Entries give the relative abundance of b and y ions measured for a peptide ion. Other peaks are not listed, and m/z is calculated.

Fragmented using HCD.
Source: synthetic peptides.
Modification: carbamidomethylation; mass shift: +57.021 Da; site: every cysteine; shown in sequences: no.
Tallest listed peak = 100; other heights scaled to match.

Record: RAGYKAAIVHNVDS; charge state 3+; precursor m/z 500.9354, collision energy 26
| 106.05 | 36 | "y1"
| 221.08 | 55 | "y2"
| 288.67 | 14 | "b5++"
| 324.18 | 59 | "b6++"
| 359.70 | 41 | "b7++"
| 416.25 | 27 | "b8++"
| 434.19 | 5 | "y4"
| 448.23 | 45 | "b4"
| 534.31 | 77 | "b10++"
| 571.25 | 14 | "y5"
| 576.33 | 50 | "b5"
| 591.33 | 100 | "b11++"
| 640.86 | 86 | "b12++"
| 647.36 | 9 | "b6"
| 670.32 | 23 | "y6"
| 698.38 | 77 | "b13++"
| 783.40 | 14 | "y7"
| 854.44 | 23 | "y8"
| 925.47 | 14 | "y9"

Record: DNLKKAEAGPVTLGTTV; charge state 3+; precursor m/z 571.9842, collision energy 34
| 118.09 | 86 | "y1"
| 219.13 | 100 | "y2"
| 230.08 | 80 | "b2"
| 343.16 | 22 | "b3"
| 400.22 | 5 | "b7++"
| 435.74 | 2 | "b8++"
| 464.25 | 8 | "b9++"
| 512.77 | 15 | "b10++"
| 562.31 | 29 | "b11++"
| 591.33 | 6 | "y6"
| 599.35 | 13 | "b5"
| 612.83 | 48 | "b12++"
| 669.37 | 15 | "b13++"
| 670.39 | 9 | "b6"
| 697.89 | 13 | "b14++"
| 748.41 | 3 | "b15++"
| 799.43 | 57 | "b7"
| 870.47 | 11 | "b8"
| 927.49 | 21 | "b9"
| 1123.61 | 7 | "b11"
| 1224.66 | 5 | "b12"

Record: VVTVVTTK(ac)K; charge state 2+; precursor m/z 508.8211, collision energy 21
| 147.11 | 2 | "y1"
| 199.14 | 71 | "b2"
| 300.19 | 21 | "b3"
| 317.22 | 2 | "y2"
| 399.26 | 13 | "b4"
| 409.75 | 27 | "y7++"
| 418.27 | 7 | "y3"
| 459.29 | 3 | "y8++"
| 498.33 | 7 | "b5"
| 519.31 | 28 | "y4"
| 599.38 | 1 | "b6"
| 618.38 | 49 | "y5"
| 717.45 | 18 | "y6"
| 818.50 | 100 | "y7"
| 917.57 | 3 | "y8"

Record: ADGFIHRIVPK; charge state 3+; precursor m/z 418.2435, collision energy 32
| 147.11 | 20 | "y1"
| 187.07 | 22 | "b2"
| 244.09 | 5 | "b3"
| 244.17 | 100 | "y2"
| 306.71 | 2 | "y5++"
| 343.23 | 4 | "y3"
| 375.24 | 17 | "y6++"
| 399.21 | 2 | "b7++"
| 431.78 | 15 | "y7++"
| 505.32 | 3 | "y8++"
| 533.83 | 17 | "y9++"
| 612.42 | 8 | "y5"
| 749.48 | 27 | "y6"
| 862.56 | 11 | "y7"

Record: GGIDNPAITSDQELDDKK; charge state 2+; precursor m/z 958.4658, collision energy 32
| 147.11 | 10 | "y1"
| 228.13 | 17 | "b3"
| 275.21 | 28 | "y2"
| 343.16 | 24 | "b4"
| 390.23 | 17 | "y3"
| 457.20 | 13 | "b5"
| 505.26 | 18 | "y4"
| 554.26 | 5 | "b6"
| 618.35 | 17 | "y5"
| 625.29 | 18 | "b7"
| 646.32 | 2 | "y11++"
| 681.84 | 3 | "y12++"
| 730.37 | 38 | "y13++"
| 738.38 | 16 | "b8"
| 747.39 | 11 | "y6"
| 787.39 | 12 | "y14++"
| 839.43 | 5 | "b9"
| 844.90 | 3 | "y15++"
| 875.45 | 18 | "y7"
| 926.46 | 2 | "b10"
| 990.47 | 13 | "y8"
| 1041.48 | 3 | "b11"
| 1077.51 | 34 | "y9"
| 1178.55 | 100 | "y10"
| 1291.64 | 33 | "y11"
| 1298.59 | 3 | "b13"
| 1362.67 | 21 | "y12"
| 1459.73 | 60 | "y13"
| 1573.77 | 5 | "y14"

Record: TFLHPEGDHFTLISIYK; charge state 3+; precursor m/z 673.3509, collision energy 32
| 147.11 | 45 | "y1"
| 249.12 | 71 | "b2"
| 310.18 | 69 | "y2"
| 362.21 | 9 | "b3"
| 423.26 | 8 | "y3"
| 499.27 | 44 | "b4"
| 510.29 | 29 | "y4"
| 517.74 | 38 | "b9++"
| 561.32 | 9 | "y9++"
| 591.27 | 18 | "b10++"
| 623.38 | 20 | "y5"
| 641.80 | 40 | "b11++"
| 647.35 | 11 | "y11++"
| 698.34 | 25 | "b12++"
| 711.87 | 5 | "y12++"
| 736.46 | 22 | "y6"
| 754.88 | 9 | "b13++"
| 760.39 | 100 | "y13++"
| 798.40 | 11 | "b14++"
| 828.92 | 20 | "y14++"
| 837.51 | 45 | "y7"
| 885.46 | 8 | "y15++"
| 897.41 | 36 | "b8"
| 984.58 | 23 | "y8"
| 1034.47 | 18 | "b9"
| 1121.64 | 8 | "y9"
| 1422.73 | 3 | "y12"
| 1519.78 | 8 | "y13"

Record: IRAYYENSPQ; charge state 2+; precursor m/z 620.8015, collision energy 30
| 147.08 | 12 | "y1"
| 244.13 | 100 | "y2"
| 270.19 | 2 | "b2"
| 331.16 | 11 | "y3"
| 341.23 | 1 | "b3"
| 455.72 | 2 | "b7++"
| 499.24 | 3 | "b8++"
| 504.29 | 3 | "b4"
| 547.77 | 2 | "b9++"
| 667.36 | 9 | "b5"
| 796.40 | 12 | "b6"
| 910.44 | 17 | "b7"
| 997.47 | 46 | "b8"